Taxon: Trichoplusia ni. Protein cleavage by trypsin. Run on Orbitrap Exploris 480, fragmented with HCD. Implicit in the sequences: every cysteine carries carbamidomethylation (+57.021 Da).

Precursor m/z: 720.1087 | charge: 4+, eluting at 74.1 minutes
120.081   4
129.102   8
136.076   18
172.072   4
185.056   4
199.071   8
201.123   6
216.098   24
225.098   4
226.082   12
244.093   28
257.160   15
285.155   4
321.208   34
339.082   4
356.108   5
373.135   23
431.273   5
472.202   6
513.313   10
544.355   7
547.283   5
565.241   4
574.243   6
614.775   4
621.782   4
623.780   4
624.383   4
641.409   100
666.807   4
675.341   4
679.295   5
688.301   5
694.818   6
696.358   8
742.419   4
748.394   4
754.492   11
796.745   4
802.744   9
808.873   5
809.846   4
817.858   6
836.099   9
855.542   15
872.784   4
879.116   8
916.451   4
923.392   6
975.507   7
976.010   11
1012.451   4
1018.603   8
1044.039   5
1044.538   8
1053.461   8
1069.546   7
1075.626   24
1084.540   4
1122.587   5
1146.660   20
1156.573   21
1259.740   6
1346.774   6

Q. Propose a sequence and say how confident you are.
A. NEEVYGVHSTYDHSLAGYTLPLQRK
Estimated confidence: 0.99
Other candidates: none close

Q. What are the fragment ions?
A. y1-H2O (129.102) | immonium Y (136.076) | SL internal (201.123) | a2 (216.098) | HS internal (225.098) | b2-H2O (226.082) | b2 (244.093) | y5²⁺ (321.208) | b3-NH3 (356.108) | b3 (373.135) | y3 (431.273) | b4 (472.202) | y4 (544.355) | y5-NH3 (624.383) | y5 (641.409) | y18³⁺ (696.358) | y13²⁺ (742.419) | y20³⁺ (748.394) | y6 (754.492) | y21³⁺ (802.744) | b14²⁺ (809.846) | y7 (855.542) | y17²⁺ (975.507) | y17²⁺ isotope (976.010) | y8 (1018.603) | y18²⁺ (1044.039) | y18²⁺ isotope (1044.538) | b19-H2O²⁺ (1053.461) | y9 (1075.626) | y10 (1146.660) | y11 (1259.740) | y12 (1346.774)

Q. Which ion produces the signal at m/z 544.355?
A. The ion observed at m/z 544.355 is y4. It represents the last 4 residues (LQRK), charge 1+.

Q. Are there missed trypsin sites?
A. Missed cleavage count: 1; located after R24.

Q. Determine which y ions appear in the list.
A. y3, y4, y5, y6, y7, y8, y9, y10, y11, y12, y13, y17, y18, y20 and y21.

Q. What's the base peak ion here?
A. Ion y5 is the peak at m/z 641.409: the last 5 residues (PLQRK), charge 1+.